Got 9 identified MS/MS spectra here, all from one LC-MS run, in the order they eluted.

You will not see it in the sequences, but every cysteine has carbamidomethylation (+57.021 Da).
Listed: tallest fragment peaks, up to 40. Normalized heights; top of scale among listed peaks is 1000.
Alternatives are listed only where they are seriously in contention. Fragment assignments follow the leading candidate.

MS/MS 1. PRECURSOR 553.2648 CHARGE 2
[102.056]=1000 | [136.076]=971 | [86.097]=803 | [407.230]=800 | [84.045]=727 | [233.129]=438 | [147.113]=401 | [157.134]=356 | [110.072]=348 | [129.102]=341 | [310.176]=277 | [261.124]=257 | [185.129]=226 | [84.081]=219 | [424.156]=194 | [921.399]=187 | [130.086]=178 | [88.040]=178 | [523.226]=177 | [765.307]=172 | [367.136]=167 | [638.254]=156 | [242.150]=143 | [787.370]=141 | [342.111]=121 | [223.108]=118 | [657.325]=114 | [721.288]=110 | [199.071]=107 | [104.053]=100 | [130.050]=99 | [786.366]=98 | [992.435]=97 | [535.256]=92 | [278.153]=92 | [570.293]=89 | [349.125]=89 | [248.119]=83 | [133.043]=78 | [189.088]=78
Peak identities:
m/z 147.113: y1 +K
m/z 278.153: y2 +M
m/z 535.256: y5 +GAE
m/z 765.307: y7 +DD
m/z 921.399: y9 +GV
m/z 992.435: y10 +A
m/z 185.129: b2 +LA
m/z 242.150: b3 +G
m/z 129.102: y1-H2O
m/z 130.086: y1-NH3
m/z 261.124: y2-NH3
m/z 157.134: a2
m/z 84.045: imm. E-H2O
m/z 84.081: imm. K-NH3
m/z 86.097: imm. L/I
m/z 88.040: imm. D
m/z 102.056: imm. E
m/z 104.053: imm. M
Best candidate: LAGVDDGAEMK [high]
Probably mixed in: DNHGVDTEESYPYK (3+), giving y2 310.176, b3 367.136, y3 407.230, b4 424.156, b5 523.226, y4 570.293, b6 638.254, y5 657.325, y6 786.366

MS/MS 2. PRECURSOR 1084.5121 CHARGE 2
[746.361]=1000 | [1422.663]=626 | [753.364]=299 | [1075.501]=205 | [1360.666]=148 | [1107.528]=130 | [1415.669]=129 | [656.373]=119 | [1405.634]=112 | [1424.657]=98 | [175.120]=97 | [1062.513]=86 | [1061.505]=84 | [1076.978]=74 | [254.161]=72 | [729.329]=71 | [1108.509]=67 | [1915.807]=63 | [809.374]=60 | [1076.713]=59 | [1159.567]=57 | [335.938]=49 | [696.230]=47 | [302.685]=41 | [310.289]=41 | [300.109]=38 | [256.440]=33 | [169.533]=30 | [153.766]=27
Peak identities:
m/z 175.120: y1 +R
m/z 746.361: y6
m/z 1061.505: y9 +VTD
m/z 1415.669: y13
m/z 254.161: b2 +RP
m/z 753.364: b8
m/z 1107.528: b12
m/z 1422.663: b15 +VTD
m/z 729.329: y6-NH3
m/z 1405.634: b15-NH3
m/z 1075.501: prec-H2O++
m/z 1062.513: y9 iso1
Best candidate: RPAAAGNDAAPDVTDPSQMQR [fairly high]

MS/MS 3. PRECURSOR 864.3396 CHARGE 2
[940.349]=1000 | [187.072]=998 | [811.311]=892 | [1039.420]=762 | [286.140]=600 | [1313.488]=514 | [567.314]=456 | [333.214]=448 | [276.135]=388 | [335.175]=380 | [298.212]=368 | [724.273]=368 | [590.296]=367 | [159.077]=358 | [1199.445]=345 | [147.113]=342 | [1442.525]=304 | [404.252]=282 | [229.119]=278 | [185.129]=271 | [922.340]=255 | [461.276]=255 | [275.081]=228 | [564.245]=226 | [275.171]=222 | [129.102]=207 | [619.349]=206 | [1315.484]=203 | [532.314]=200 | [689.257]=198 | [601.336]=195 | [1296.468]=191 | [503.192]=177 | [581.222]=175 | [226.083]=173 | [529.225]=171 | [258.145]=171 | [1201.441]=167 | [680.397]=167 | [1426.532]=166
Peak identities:
m/z 147.113: y1 +K
m/z 335.175: y3 +GM
m/z 564.245: y5 +ND
m/z 724.273: y6 +C
m/z 811.311: y7 +S
m/z 940.349: y8 +E
m/z 1039.420: y9 +V
m/z 1199.445: y10 +C
m/z 1313.488: y11 +N
m/z 1442.525: y12 +E
m/z 187.072: b2 +DA
m/z 286.140: b3 +V
m/z 529.225: b5 +EN
m/z 689.257: b6 +C
m/z 129.102: y1-H2O
m/z 922.340: y8-H2O
m/z 1296.468: y11-NH3
m/z 159.077: a2
m/z 258.145: a3
m/z 229.119: int. VE
m/z 275.081: int. NC
m/z 503.192: int. VENC
Best candidate: DAVENCVESCNDGMK [high]

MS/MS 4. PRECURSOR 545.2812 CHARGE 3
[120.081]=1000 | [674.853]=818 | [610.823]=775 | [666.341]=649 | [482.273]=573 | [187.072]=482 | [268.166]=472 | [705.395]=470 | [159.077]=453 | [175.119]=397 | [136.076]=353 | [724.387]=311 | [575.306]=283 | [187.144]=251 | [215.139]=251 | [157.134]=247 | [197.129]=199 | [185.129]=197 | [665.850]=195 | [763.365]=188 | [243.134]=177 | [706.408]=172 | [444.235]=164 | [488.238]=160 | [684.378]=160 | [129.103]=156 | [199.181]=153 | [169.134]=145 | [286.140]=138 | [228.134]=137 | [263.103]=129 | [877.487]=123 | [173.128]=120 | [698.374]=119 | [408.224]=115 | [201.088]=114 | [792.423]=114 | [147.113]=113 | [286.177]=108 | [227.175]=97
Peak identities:
m/z 175.119: y1 +R
m/z 482.273: y7++
m/z 575.306: y9++ +AD
m/z 610.823: y10++ +A
m/z 674.853: y11++ +Q
m/z 724.387: y12++ +V
m/z 187.072: b2 +DA
m/z 286.140: b3 +V
m/z 684.378: y5-NH3
m/z 665.850: y11-H2O++
m/z 666.341: y11-NH3++
m/z 159.077: a2
m/z 228.134: int. VQ
m/z 136.076: imm. Y
Best candidate: DAVQAADYVEQLRR [fairly high]

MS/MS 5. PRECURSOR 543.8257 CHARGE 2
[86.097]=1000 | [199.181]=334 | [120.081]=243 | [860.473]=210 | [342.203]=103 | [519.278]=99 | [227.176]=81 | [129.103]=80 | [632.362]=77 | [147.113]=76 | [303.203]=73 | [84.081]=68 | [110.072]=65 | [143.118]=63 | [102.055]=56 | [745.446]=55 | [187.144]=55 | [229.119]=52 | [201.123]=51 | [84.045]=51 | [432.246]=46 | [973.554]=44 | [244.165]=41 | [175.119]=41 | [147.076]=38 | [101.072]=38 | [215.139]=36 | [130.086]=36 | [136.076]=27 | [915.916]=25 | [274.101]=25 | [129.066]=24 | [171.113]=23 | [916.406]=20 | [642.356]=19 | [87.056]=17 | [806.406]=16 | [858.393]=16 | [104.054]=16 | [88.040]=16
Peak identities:
m/z 147.113: y1 +K
m/z 303.203: y3 +GV
m/z 432.246: y4 +E
m/z 519.278: y5 +S
m/z 632.362: y6 +L
m/z 745.446: y7 +L
m/z 860.473: y8 +D
m/z 973.554: y9 +L
m/z 227.176: b2 +LL
m/z 342.203: b3 +D
m/z 129.103: y1-H2O
m/z 130.086: y1-NH3
m/z 199.181: a2
m/z 201.123: int. LS
m/z 229.119: int. LD
m/z 274.101: int. SEG
m/z 84.045: imm. E-H2O
m/z 84.081: imm. K-NH3
m/z 86.097: imm. L/I
m/z 88.040: imm. D
m/z 102.055: imm. E
Best candidate: LLDLLSEGVK [high]

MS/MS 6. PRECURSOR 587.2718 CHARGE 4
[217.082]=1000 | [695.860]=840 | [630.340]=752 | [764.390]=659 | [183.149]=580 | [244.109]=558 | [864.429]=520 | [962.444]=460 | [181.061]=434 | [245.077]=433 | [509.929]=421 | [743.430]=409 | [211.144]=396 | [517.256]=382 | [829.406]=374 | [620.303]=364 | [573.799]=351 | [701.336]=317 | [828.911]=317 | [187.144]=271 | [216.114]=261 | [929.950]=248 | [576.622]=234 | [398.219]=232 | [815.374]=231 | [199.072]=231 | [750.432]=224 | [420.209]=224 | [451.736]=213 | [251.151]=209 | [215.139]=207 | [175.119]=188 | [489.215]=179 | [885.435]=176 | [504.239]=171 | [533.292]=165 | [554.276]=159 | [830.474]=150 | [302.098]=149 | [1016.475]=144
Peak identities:
m/z 175.119: y1 +R
m/z 451.736: y8++
m/z 517.256: y9++ +M
m/z 573.799: y10++ +I
m/z 630.340: y11++ +L
m/z 695.860: y12++ +M
m/z 764.390: y13++ +H
m/z 509.929: y13+++
m/z 828.911: y14++ +E
m/z 864.429: y15++ +A
m/z 576.622: y15+++
m/z 929.950: y16++ +M
m/z 620.303: y16+++
m/z 701.336: y18+++ +GW
m/z 245.077: b2 +DE
m/z 302.098: b3 +G
m/z 885.435: y8-NH3
m/z 1016.475: y9-NH3
m/z 217.082: a2
m/z 216.114: int. GW-CO
m/z 244.109: int. GW
m/z 829.406: y14++ iso1
Best candidate: DEGWMAEHMLIMGVTRPCGR [high]
Probably mixed in: IHFPLAAYTPLISADK (3+), giving b2 251.151, b3 398.219, y4 420.209, y5 533.292, y7 743.430, b7 750.432

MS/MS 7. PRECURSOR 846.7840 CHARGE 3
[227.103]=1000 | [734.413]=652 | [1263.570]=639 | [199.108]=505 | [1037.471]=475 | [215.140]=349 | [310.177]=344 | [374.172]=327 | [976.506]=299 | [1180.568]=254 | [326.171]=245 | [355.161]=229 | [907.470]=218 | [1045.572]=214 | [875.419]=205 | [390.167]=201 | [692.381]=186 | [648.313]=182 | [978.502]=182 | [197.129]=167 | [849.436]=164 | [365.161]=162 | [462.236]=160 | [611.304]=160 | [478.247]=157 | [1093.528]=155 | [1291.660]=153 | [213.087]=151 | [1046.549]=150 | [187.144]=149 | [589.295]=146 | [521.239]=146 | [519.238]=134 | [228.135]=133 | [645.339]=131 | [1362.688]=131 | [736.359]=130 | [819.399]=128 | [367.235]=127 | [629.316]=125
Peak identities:
m/z 310.177: y2 +YK
m/z 734.413: y6
m/z 976.506: y8 +NQ
m/z 1291.660: y11 +SDL
m/z 1362.688: y12 +A
m/z 215.140: b2 +LT
m/z 736.359: b6
m/z 849.436: b7 +L
m/z 197.129: b2-H2O
m/z 589.295: b5-H2O
m/z 1045.572: b9-H2O
m/z 1046.549: b9-NH3
m/z 187.144: a2
m/z 326.171: int. PDL
Best candidate: LTTYQELLTLASDLNQPDLVYK [fairly high]

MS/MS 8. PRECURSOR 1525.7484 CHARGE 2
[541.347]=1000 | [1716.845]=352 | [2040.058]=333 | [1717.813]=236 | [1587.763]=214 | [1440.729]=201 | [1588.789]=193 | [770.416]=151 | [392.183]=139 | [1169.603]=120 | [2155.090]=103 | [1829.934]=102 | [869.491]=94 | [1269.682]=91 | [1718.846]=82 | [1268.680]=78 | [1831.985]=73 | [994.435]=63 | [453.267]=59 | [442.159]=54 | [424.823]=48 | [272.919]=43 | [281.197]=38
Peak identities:
m/z 541.347: y5
m/z 770.416: y7 +ND
m/z 869.491: y8 +V
m/z 1169.603: y10 +NW
m/z 1268.680: y11 +V
m/z 1440.729: y13 +GD
m/z 1716.845: y15 +EF
m/z 1829.934: y16 +I
m/z 2040.058: y18 +PL
m/z 392.183: b3 +LYD
m/z 1269.682: y11 iso1
Best candidate: LYDYLNDNPLIEFGDVNWVNDPAVVR [fairly high]

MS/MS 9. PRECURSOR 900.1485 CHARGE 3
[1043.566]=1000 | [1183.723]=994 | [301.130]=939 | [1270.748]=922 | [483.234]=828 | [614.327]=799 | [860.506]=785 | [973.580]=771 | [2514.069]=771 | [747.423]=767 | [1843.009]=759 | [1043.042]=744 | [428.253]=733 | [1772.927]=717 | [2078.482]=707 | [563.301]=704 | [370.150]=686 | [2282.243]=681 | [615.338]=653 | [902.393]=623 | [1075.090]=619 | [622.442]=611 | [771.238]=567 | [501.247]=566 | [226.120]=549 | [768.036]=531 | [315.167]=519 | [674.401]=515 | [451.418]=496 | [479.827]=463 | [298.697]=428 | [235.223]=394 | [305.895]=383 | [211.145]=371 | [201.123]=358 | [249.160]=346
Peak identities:
m/z 563.301: y5
m/z 747.423: y7 +AI
m/z 860.506: y8 +I
m/z 973.580: y9 +I
m/z 1183.723: y11 +PL
m/z 1270.748: y12 +S
m/z 1043.042: y19++
m/z 301.130: b2 +WN
m/z 501.247: b4 +SL
m/z 614.327: b5 +I
m/z 370.150: b3-H2O
m/z 483.234: b4-H2O
m/z 201.123: int. SL
m/z 211.145: int. IP
m/z 315.167: int. NSL
Best candidate: WNSLIPQGQCMLSPLIIAILDTSK [fairly high]

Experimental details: Proteolytic enzyme: trypsin. Precursors were fragmented using HCD.